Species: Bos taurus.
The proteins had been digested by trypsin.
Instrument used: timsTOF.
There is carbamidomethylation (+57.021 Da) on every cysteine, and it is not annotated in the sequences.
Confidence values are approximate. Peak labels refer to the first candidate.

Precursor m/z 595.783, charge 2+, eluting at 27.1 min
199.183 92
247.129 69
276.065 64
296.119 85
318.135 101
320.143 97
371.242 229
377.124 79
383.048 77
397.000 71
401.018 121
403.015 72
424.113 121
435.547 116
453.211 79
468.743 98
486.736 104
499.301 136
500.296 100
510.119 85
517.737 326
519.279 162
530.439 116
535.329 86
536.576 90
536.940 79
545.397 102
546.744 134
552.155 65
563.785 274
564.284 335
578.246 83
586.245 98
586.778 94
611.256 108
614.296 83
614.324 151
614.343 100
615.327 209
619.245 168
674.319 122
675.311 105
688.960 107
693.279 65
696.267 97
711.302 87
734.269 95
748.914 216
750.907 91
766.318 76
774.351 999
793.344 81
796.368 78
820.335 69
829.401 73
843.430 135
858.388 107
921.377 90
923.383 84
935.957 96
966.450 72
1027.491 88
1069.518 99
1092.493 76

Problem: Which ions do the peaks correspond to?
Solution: 371.242 -> y3; 499.301 -> y5; 517.737 -> y9²⁺; 563.785 -> prec-CH4SO²⁺; 564.284 -> prec-CH4SO²⁺ M+1; 586.778 -> prec-H2O²⁺; 614.324 -> y6; 774.351 -> y7; 820.335 -> b8; 921.377 -> y8; 1027.491 -> y10-CH4SO

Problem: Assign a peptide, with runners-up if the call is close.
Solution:
1) VGLM[+15.9949]CDGAPVR | 0.99